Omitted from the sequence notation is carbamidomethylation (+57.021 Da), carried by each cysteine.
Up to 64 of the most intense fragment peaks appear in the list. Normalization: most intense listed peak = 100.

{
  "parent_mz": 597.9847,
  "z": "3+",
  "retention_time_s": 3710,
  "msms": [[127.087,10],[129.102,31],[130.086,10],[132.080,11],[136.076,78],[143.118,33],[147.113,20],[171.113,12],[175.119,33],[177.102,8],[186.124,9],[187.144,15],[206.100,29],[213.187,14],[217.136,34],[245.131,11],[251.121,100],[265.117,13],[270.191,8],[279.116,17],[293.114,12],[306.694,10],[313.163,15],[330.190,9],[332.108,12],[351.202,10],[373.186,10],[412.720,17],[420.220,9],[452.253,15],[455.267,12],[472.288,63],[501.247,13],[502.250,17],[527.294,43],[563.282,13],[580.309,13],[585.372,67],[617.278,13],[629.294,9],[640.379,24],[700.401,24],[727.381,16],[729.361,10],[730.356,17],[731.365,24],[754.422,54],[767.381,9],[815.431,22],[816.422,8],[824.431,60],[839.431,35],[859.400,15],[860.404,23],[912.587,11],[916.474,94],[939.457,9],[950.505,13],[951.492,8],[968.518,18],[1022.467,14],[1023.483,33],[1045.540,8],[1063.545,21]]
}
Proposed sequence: LRQEINVDPFQTGFK (0.99)
Molecular formula: C81H126N22O24; Theoretical neutral mass: 1790.9315 Da; Mass error: +0.4 ppm; Share of listed intensity explained: 28%; Cleavages seen: 11 of 14; Protein match: RHD domain-containing protein (DPMN_096311, A0A9D4L9H9); Organism: Dreissena polymorpha; Precursor neutral mass: 1790.932 Da; Stretches of unproven order: L1-R2, Q3-E4, G13-F14
Peak assignments: b2-NH3²⁺ (127.09), y1-H2O (129.10), y1-NH3 (130.09), y1 (147.11), b2 (270.19), y3 (351.20), internal PFQ (373.19), y7²⁺ (412.72), y4 (452.25), b4 (527.29), y5-NH3 (563.28), y5 (580.31), b5 (640.38), y6 (727.38), b6 (754.42), y7 (824.43), y8 (939.46), b8-H2O (950.51), b8-NH3 (951.49), b8 (968.52)

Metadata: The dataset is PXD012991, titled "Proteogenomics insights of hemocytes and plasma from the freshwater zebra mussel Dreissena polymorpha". The sample originates from Dreissena polymorpha. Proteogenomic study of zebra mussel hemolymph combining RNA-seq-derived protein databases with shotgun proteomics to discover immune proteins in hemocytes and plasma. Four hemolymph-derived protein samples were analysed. Digestion enzyme: trypsin. Instrument | Q Exactive.